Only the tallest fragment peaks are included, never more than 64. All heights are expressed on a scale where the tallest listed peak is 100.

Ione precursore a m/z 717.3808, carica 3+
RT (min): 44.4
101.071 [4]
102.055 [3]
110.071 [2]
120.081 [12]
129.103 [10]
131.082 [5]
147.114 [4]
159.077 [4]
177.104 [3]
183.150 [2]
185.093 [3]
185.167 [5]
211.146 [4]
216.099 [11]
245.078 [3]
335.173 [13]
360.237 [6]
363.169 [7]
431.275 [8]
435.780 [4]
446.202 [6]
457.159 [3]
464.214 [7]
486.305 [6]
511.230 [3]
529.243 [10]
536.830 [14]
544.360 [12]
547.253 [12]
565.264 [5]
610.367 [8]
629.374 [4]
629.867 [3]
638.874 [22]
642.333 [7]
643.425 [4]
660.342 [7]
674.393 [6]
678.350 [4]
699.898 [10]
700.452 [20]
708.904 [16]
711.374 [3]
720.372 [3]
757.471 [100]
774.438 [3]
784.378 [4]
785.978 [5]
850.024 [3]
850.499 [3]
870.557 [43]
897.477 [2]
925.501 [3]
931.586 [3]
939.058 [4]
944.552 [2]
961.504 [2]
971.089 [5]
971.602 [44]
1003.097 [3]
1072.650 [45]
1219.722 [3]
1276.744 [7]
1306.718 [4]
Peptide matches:
* QTEDELSAGFTTIGGVLAGRK - confident, 99%
Theoretical neutral mass: 2149.1015 Da; Precursor mass error: +8.9 ppm; Matched intensity: 74%; Protein: Ferredoxin oxidoreductase (GFC01_08280, A0A6N7IS17); Cleavage: one end was not made by the enzyme
Marked peaks: 147.11: y1, 360.24: y3, 431.28: y4, 544.36: y5, 643.43: y6, 700.45: y7, 757.47: y8, 870.56: y9, 435.78: y9^2+, 971.60: y10, 486.31: y10^2+, 1072.65: y11, 536.83: y11^2+, 1219.72: y12, 610.37: y12^2+, 1276.74: y13, 638.87: y13^2+, 674.39: y14^2+, 129.10: y1-H2O, 629.87: y13-H2O^2+, 708.90: y15-H2O^2+, 457.16: b4-NH3, 101.07: a1, 711.37: p-H2O^3+, 131.08: internal-SA-CO, 159.08: internal-SA, 216.10: internal-SAG, 245.08: internal-ED, 363.17: internal-SAGF, 102.06: imm. E, 120.08: imm. F

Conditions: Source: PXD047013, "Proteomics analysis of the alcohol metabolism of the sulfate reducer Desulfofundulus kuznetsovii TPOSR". The sample derives from Desulfofundulus sp. TPOSR. The digestion used trypsin. Mass spectrometer Orbitrap Exploris 480, fragmentation HCD.